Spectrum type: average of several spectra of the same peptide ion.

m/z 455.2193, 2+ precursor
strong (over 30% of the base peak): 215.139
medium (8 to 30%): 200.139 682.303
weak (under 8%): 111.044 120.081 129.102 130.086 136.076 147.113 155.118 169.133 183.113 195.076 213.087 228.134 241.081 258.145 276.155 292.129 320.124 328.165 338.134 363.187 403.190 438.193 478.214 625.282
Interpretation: NLGFDSEK
Posterior probability: 99%
Lower-ranked matches: n/a
Calculated monoisotopic mass: 908.4240 Da | Intensity explained: 26% | Bond coverage: 6 of 7 | Protein: Acetyl-CoA acetyltransferase (atoB, P76461) | Residues the ladder does not order: N1-L2
Assignments: 120.081 (F immonium), 129.102 (y1-H2O), 130.086 (y1-NH3), 147.113 (y1), 200.139 (a2), 228.134 (b2), 258.145 (y2-H2O), 276.155 (y2), 320.124 (int GFD), 363.187 (y3), 478.214 (y4), 625.282 (y5), 682.303 (y6)

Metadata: Taxon: Escherichia coli. The fragments were produced by HCD.